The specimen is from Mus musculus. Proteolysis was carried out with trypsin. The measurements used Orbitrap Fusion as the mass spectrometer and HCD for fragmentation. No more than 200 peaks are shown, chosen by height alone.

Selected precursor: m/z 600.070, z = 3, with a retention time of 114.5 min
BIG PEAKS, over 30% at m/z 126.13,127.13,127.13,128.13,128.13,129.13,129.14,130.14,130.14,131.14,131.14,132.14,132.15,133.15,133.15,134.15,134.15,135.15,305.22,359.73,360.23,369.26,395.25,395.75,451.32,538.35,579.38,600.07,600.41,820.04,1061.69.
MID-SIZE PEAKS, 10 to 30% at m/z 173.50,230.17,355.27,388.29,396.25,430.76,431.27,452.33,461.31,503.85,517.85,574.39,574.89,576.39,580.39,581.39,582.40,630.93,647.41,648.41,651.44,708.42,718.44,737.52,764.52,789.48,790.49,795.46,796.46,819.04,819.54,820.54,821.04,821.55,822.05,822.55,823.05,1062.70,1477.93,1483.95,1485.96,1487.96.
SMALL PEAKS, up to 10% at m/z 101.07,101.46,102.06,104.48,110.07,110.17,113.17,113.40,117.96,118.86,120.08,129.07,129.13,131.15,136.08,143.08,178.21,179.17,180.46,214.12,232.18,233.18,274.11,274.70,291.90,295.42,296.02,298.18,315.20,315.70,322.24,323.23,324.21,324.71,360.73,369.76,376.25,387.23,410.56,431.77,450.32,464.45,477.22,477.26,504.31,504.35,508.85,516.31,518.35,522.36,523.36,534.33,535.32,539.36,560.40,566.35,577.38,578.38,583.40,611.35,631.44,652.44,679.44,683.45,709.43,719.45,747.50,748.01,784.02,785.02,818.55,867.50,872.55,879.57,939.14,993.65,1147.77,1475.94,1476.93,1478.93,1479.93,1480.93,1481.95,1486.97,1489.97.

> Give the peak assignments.
128.13  reporter
129.14  reporter
131.14  reporter
127.13  reporter
133.15  reporter
132.15  reporter
133.15  reporter
600.07  precursor+++
132.14  reporter
130.14  reporter
451.32  y1
129.13  reporter
127.13  reporter
130.14  reporter
131.14  reporter
134.15  reporter
126.13  reporter
134.15  reporter
135.15  reporter
128.13  reporter
600.41  precursor+++ M+1
1061.69  y7
538.35  y2
369.26  b1++
305.22  whole tag
651.44  y3
517.85  b4++
1062.70  y7 M+1
461.31  b3++
574.39  b5++
737.52  b1
452.33  y1 M+1
630.93  b6++
764.52  y4
574.89  b5++ M+1
518.35  b4++ M+1
369.76  b1++ M+1
747.50  y4-NH3
631.44  b6++ M+1
539.36  y2 M+1
1147.77  b5
298.18  int(PSI)
652.44  y3 M+1
508.85  b4-H2O++
131.15  reporter
129.13  reporter

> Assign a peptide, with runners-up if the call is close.
[TMTpro]-K[TMTpro]PSIILSK[TMTpro] (firm, 99%)

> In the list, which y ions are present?
y1, y2, y3, y4 and y7.

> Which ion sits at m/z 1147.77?
It is b5 at m/z 1147.77: the first 5 residues (KPSII), charge 1+.